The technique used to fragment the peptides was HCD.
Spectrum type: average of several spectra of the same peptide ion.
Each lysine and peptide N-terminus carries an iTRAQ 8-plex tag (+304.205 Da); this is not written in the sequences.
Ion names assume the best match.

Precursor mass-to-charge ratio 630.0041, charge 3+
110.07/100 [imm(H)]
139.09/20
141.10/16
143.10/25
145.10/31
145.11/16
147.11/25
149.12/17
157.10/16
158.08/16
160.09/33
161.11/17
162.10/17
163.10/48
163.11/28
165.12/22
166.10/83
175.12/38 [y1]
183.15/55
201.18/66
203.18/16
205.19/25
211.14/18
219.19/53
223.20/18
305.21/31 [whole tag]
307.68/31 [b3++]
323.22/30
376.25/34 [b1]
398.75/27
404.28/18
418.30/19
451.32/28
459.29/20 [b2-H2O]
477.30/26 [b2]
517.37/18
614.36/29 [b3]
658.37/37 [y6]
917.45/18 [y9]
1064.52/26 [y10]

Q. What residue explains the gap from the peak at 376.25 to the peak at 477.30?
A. The separation is 101.05, consistent with threonine (T) at residue mass 101.05.

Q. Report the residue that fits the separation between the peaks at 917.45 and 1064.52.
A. Measured gap 147.07 versus residue mass 147.07: a match to phenylalanine (F).

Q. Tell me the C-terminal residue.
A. That is arginine (R).

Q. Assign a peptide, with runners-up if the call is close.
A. ATHPIFSGN(+0.98)AANNLR (98%)

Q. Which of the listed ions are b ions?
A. b1, b2 and b3.

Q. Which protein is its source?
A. Ribose-phosphate pyrophosphokinase (prs, P0A717), residues 248 to 262.

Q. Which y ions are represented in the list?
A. y1, y6, y9 and y10.